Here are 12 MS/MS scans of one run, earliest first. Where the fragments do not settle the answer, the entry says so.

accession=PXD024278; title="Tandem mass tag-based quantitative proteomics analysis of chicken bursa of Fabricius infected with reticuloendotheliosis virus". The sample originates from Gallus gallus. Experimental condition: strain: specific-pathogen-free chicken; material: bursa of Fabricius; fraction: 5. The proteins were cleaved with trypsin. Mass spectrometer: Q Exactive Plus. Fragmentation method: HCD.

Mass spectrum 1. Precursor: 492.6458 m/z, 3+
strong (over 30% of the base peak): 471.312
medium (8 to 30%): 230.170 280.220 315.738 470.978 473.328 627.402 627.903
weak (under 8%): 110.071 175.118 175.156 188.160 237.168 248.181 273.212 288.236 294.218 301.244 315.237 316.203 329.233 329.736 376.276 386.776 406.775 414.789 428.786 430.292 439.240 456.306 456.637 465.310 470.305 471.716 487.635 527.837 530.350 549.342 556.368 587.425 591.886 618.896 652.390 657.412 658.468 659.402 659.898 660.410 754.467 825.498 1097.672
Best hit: [TMT6plex]-K[TMT6plex]APTM[Oxidation]PK[TMT6plex], probability 55%
Ion assignments: y1 376.276 | y2 473.328 | y2^2+ 237.168 | b1 587.425 | b1^2+ 294.218 | b2 658.468 | b2^2+ 329.736 | b4^2+ 428.786 | y2-NH3 456.306 | y3-CH4SO 556.368 | y4-CH4SO 657.412 | y5-CH4SO 754.467 | y6-CH4SO 825.498 | parent-CH4SO^3+ 471.312 | intact tag 230.170

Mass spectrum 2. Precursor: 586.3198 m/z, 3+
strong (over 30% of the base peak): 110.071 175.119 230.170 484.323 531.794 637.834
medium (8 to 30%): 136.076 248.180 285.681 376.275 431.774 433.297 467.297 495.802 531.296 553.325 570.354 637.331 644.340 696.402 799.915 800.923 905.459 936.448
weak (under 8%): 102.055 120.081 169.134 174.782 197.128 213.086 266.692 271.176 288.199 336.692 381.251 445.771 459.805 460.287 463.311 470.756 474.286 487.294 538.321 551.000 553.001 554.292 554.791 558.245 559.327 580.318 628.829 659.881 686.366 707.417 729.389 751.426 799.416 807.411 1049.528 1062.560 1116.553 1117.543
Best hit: [TMT6plex]-GIEDYEIHHGK[TMT6plex] selected as M+1, probability 99%
Ion assignments: y1 376.275 | y2 433.297 | y3 570.354 | y3^2+ 285.681 | y4 707.417 | b4 644.340 | b5 807.411 | b6 936.448 | b7 1049.528 | y3-NH3 553.325 | imm(E) 102.055 | imm(H) 110.071 | imm(Y) 136.076 | intact tag 230.170

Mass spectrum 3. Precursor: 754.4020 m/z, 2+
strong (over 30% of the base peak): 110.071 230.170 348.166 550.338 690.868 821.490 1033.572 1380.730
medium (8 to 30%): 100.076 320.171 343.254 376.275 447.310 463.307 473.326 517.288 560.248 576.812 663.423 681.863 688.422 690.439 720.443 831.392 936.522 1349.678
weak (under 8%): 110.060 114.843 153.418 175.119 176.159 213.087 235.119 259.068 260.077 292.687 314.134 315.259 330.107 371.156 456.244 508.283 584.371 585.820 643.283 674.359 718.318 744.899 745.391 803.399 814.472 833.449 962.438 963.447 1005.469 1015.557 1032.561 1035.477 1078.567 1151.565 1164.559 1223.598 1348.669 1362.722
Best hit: [TMT6plex]-ISEDAC[Carbamidomethyl]GAPK[TMT6plex] selected as M+2, probability 45%
Ion assignments: y1 376.275 | y2 473.326 | b1 343.254 | b4 674.359 | b5 745.391 | b7 962.438 | a1 315.259 | parent-NH3^2+ 744.899 | intact tag 230.170 | b7 isotope 963.447

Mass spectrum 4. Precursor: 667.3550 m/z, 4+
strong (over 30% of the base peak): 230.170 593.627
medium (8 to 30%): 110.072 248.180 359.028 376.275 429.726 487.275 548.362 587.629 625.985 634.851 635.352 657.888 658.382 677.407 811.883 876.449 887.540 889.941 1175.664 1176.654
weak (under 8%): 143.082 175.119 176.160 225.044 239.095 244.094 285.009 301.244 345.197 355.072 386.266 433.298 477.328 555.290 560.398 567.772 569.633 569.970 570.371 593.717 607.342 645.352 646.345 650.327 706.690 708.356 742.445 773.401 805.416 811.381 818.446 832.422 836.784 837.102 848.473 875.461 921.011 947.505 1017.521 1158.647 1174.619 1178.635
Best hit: [TMT6plex]-RDGWSSSEGK[TMT6plex]DDPIEATK[TMT6plex] selected as M+1, probability 99%
Ion assignments: y1 376.275 | y2 477.328 | y3 548.362 | y4 677.407 | y6 887.540 | b1 386.266 | b8^2+ 567.772 | b11^2+ 832.422 | b11^3+ 555.290 | b12^2+ 889.941 | b12^3+ 593.627 | b13^3+ 625.985 | b15^3+ 706.690 | intact tag 230.170

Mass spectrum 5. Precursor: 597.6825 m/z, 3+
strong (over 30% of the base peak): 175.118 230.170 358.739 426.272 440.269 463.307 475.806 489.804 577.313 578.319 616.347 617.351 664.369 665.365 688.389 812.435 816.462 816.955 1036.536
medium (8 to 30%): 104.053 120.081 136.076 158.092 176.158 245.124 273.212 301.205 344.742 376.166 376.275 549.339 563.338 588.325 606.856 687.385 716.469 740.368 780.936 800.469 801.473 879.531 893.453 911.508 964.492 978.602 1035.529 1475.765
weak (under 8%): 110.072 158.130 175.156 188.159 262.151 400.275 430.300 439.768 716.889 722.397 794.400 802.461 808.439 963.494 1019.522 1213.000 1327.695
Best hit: [TMT6plex]-K[TMT6plex]EYVFSDSK[TMT6plex] selected as M+1, probability 99%
Ion assignments: y1 376.275 | y2 463.307 | y4 665.365 | y5 812.435 | y6 911.508 | b2 716.469 | b2^2+ 358.739 | b3 879.531 | b3^2+ 440.269 | b4 978.602 | b4^2+ 489.804 | b5^2+ 563.338 | b6^2+ 606.856 | b7^2+ 664.369 | imm(F) 120.081 | imm(Y) 136.076 | intact tag 230.170

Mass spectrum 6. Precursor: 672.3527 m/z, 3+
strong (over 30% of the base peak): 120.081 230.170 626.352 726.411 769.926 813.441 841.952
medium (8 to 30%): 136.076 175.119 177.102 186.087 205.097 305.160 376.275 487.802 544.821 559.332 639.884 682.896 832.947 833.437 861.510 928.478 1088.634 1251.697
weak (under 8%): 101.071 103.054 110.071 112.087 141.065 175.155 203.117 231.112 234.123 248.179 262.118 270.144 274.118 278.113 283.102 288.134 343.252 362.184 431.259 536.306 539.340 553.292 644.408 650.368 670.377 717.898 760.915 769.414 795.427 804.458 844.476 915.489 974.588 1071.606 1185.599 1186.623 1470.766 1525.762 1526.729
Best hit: AGGFGSSSLYNLGSANK[TMT6plex]R, probability 99%
Ion assignments: y1 175.119 | y6 861.510 | y6^2+ 431.259 | y7 974.588 | y7^2+ 487.802 | y8 1088.634 | y8^2+ 544.821 | y9 1251.697 | y9^2+ 626.352 | y10^2+ 682.896 | y11^2+ 726.411 | y12^2+ 769.926 | y13^2+ 813.441 | y14^2+ 841.952 | y15^2+ 915.489 | b3 186.087 | y6-NH3 844.476 | y8-NH3 1071.606 | y8-NH3^2+ 536.306 | y11-NH3^2+ 717.898 | y12-H2O^2+ 760.915 | y14-H2O^2+ 832.947 | y14-NH3^2+ 833.437 | a2 101.071 | internal GF-CO 177.102 | internal GF 205.097 | internal GGF 262.118 | internal YN 278.113 | imm(R-NH3) 112.087 | imm(F) 120.081 | imm(Y) 136.076 | intact tag 230.170

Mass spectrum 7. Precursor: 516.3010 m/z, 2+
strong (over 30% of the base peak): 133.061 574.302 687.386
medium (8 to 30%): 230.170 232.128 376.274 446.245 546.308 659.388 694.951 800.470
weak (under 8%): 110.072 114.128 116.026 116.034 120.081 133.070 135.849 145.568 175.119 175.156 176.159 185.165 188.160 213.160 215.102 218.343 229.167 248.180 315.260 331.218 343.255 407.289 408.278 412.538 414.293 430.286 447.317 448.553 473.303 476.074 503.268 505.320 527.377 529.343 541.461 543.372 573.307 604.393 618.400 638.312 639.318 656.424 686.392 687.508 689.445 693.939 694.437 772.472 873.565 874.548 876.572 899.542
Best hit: [TMT6plex]-TDGALIVN, probability 99%
Ion assignments: y1 133.061 | y2 232.128 | b1 331.218 | b2 446.245 | b3 503.268 | b4 574.302 | b5 687.386 | b6 800.470 | b7 899.542 | y1-NH3 116.034 | y2-NH3 215.102 | a4 546.308 | a5 659.388 | a6 772.472 | internal IV-CO 185.165 | internal IV 213.160 | intact tag 230.170

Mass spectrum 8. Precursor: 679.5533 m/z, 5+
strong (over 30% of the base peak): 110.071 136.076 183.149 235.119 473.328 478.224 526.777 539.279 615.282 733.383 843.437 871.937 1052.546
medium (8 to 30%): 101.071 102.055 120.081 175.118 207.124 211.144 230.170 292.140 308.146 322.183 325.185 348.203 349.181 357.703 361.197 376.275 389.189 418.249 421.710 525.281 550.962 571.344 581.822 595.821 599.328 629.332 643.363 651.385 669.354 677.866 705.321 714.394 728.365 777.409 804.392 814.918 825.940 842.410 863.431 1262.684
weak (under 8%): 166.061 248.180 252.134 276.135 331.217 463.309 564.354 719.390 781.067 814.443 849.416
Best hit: [TMT6plex]-TSPQAEPHLFQYNPPGHPIPLNLHESSR selected as M+1, probability 99%
Ion assignments: y1 175.118 | y3 349.181 | y4 478.224 | y5 615.282 | y5^2+ 308.146 | y6 728.365 | y7 842.410 | y7^2+ 421.710 | y9 1052.546 | y9^2+ 526.777 | y11 1262.684 | y14^2+ 777.409 | y15^2+ 825.940 | y15^3+ 550.962 | b1 331.217 | b2 418.249 | b4 643.363 | b5 714.394 | b6 843.437 | b8^2+ 539.279 | b9^2+ 595.821 | b10^2+ 669.354 | b11^2+ 733.383 | b12^2+ 814.918 | b13^2+ 871.937 | b19^3+ 781.067 | b13-NH3^2+ 863.431 | internal PI-CO 183.149 | internal PH-CO 207.124 | internal PI 211.144 | internal PH 235.119 | internal PPG 252.134 | internal FQ 276.135 | internal PGH 292.140 | internal PLN 325.185 | internal PHL 348.203 | internal PPGH 389.189 | internal PPGHPI 599.328 | imm(Q) 101.071 | imm(E) 102.055 | imm(H) 110.071 | imm(F) 120.081 | imm(Y) 136.076 | intact tag 230.170

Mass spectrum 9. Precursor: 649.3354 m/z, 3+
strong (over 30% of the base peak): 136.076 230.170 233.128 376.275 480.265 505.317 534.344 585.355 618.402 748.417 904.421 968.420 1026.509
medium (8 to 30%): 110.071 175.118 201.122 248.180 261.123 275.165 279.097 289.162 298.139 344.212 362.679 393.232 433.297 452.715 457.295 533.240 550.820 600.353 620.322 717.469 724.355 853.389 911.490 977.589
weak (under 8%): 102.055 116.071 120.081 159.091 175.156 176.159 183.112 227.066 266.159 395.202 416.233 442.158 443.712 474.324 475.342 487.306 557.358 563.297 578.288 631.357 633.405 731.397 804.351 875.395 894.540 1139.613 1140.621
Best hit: [TMT6plex]-YSPM[Oxidation]EDPYVIEK[TMT6plex] selected as M+1, probability 90%
Ion assignments: y1 376.275 | y2 505.317 | y3 618.402 | y4 717.469 | y6 977.589 | b1 393.232 | b2 480.265 | b4 724.355 | b5 853.389 | b6 968.420 | y2-H2O 487.306 | b6-CH4SO 904.421 | imm(E) 102.055 | imm(Y) 136.076 | intact tag 230.170

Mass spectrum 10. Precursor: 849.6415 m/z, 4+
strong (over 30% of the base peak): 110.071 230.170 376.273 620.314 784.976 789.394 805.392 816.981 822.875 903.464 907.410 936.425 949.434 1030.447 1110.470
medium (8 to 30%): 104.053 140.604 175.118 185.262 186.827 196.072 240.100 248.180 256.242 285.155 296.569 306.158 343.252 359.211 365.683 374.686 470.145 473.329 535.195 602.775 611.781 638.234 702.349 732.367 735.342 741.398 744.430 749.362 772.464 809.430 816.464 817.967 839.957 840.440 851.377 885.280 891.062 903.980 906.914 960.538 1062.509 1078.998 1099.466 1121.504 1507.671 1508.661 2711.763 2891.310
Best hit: [TMT6plex]-IM[Oxidation]EEGMGQTISC[Carbamidomethyl]PAHGC[Carbamidomethyl]DILVDDNTVMR selected as M+1, probability 75%; alternatively [TMT6plex]-IMEEGM[Oxidation]GQTISC[Carbamidomethyl]PAHGC[Carbamidomethyl]DILVDDNTVMR selected as M+1, probability 25%
Localization is not certain.
Ion assignments (best match): y1 175.118 | y2 306.158 | y5 620.314 | y6 735.342 | y8 949.434 | y9 1062.509 | y13 1507.671 | y14^2+ 822.875 | y16^2+ 906.914 | y18^2+ 1030.447 | b1 343.252 | b5 805.392 | b6 936.425 | b8 1121.504 | b18^2+ 1110.470 | b5-CH4SO 741.398 | internal HGC[Carbamidomethyl]D 470.145 | internal PAHGC[Carbamidomethyl]D 638.234 | imm(M) 104.053 | imm(H) 110.071 | intact tag 230.170 | y16^2+ isotope 907.410 | y13 isotope 1508.661

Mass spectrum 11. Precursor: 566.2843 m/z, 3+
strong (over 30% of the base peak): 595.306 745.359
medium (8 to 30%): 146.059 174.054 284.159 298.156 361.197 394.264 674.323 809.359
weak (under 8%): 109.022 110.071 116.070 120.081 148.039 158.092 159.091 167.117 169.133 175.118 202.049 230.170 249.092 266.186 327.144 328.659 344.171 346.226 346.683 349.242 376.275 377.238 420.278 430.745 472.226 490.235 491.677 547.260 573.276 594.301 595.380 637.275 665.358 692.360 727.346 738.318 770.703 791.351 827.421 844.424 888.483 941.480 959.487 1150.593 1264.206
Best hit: [TMT6plex]-FW[Dioxidation]PPVATM[Oxidation]EWR, probability 90%
Ion assignments: y1 175.118 | y2 361.197 | y3 490.235 | y4 637.275 | y5 738.318 | y6 809.359 | b1 377.238 | b2 595.306 | b3 692.360 | b5 888.483 | y1-NH3 158.092 | y2-NH3 344.171 | y3-H2O 472.226 | y4-CH4SO 573.276 | y5-CH4SO 674.323 | y6-CH4SO 745.359 | y6-H2O 791.351 | y7-CH4SO 844.424 | y8-CH4SO 941.480 | a1 349.242 | internal TM[Oxidation] 249.092 | imm(F) 120.081 | imm(W) 159.091 | intact tag 230.170

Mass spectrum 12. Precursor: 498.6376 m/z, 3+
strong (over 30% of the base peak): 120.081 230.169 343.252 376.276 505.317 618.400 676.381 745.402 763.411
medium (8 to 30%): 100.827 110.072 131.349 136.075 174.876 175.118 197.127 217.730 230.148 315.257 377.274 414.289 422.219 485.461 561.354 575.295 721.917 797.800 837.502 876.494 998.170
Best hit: [TMT6plex]-LAFN[Deamidated]SLLEK[TMT6plex], probability 99%
Ion assignments: y1 376.276 | y2 505.317 | y3 618.400 | b1 343.252 | b2 414.289 | b3 561.354 | b4 676.381 | b5 763.411 | b6 876.494 | b5-H2O 745.402 | a1 315.257 | imm(F) 120.081 | intact tag 230.169